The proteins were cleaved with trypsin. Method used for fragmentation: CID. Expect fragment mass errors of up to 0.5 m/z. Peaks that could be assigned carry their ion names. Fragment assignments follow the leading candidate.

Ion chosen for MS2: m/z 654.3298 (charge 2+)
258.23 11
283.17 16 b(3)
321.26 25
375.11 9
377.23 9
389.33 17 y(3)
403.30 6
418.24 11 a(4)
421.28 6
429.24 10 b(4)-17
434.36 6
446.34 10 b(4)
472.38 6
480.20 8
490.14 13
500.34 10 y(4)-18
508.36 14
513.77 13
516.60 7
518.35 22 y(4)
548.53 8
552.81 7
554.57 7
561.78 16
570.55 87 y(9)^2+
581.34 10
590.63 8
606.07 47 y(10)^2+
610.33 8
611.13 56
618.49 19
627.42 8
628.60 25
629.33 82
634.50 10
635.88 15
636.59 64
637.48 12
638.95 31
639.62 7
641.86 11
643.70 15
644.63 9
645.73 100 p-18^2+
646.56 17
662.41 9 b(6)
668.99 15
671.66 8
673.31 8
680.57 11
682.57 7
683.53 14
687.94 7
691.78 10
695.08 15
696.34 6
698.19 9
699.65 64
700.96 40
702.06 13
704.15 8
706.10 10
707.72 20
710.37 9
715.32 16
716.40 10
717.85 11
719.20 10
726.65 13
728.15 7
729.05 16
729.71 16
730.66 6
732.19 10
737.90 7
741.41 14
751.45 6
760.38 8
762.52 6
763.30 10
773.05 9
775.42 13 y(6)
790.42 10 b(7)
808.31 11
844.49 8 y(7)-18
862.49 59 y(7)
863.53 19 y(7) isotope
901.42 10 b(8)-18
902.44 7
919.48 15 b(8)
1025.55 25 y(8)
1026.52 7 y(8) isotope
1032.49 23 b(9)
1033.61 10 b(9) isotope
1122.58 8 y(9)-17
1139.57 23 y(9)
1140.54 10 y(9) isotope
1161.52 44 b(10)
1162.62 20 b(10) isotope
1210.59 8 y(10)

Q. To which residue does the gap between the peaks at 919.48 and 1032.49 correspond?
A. Observed 113.01, residue mass 113.08, matched to leucine or isoleucine (L/I).

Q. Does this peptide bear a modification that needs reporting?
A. No, nothing to report.

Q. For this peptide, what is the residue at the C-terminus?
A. Lysine, written K.

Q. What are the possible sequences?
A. PANYSEKELEK, probability 0.99

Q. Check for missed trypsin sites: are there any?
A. 1 found, after K7.

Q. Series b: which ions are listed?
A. b3, b4, b6, b7, b8, b9 and b10.

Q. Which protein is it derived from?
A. glutamate dehydrogenase [NAD(P)(+)] (CGI_10017227, K1QRQ2), residues 173 to 183 (shared; other genes: 2).